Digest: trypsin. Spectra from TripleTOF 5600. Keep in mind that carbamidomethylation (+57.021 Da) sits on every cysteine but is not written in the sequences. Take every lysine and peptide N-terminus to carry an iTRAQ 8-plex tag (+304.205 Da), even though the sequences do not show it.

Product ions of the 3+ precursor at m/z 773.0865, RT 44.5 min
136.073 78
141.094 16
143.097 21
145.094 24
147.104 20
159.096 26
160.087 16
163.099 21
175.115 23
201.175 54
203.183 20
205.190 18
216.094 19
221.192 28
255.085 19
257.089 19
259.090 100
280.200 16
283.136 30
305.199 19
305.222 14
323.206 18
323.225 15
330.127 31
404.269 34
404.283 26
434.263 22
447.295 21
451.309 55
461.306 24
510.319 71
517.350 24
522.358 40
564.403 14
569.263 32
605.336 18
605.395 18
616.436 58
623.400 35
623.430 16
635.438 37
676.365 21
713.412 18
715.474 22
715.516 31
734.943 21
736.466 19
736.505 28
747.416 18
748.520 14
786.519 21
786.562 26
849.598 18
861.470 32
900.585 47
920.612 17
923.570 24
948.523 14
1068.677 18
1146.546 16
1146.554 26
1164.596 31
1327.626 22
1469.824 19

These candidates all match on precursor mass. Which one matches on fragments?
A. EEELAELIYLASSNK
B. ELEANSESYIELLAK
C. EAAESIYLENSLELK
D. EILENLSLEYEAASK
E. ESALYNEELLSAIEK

Answer: B
Matched b and y ion counts: 1 for A, 7 for B, 2 for C, 2 for D and 1 for E.

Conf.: 99%
Assigned peaks: [(136.07, "immonium Y"), (434.26, "b1"), (522.36, "y2"), (635.44, "y3"), (747.42, "b4"), (748.52, "y4"), (861.47, "b5"), (1146.55, "b8-H2O"), (1327.63, "b9")]